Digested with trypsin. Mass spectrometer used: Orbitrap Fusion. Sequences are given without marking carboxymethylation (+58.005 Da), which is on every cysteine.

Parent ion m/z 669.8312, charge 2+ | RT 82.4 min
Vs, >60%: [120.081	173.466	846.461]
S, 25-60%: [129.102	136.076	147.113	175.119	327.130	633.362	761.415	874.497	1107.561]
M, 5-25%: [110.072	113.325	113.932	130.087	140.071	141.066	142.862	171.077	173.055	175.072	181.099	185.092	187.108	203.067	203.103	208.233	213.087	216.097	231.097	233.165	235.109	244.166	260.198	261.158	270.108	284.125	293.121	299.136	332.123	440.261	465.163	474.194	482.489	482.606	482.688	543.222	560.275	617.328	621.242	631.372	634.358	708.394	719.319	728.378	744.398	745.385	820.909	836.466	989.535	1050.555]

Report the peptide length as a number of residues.
12 residues long.

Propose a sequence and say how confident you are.
DSFDLQGQSTLK
How sure: firm, 99%

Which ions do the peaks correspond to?
120.081: immonium F
129.102: y1-H2O
130.087: y1-NH3
147.113: y1
175.072: a2
203.067: b2
260.198: y2
332.123: b3-H2O
465.163: b4
633.362: y6
744.398: y7-NH3
761.415: y7
874.497: y8
989.535: y9

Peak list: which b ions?
b2 and b4.

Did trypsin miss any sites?
No missed sites.

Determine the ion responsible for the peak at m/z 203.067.
The m/z 203.067 peak is b2, meaning the first 2 residues (DS), charge 1+.

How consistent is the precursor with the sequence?
The calculated value is m/z 669.8304, and the resulting error is +1.1 ppm.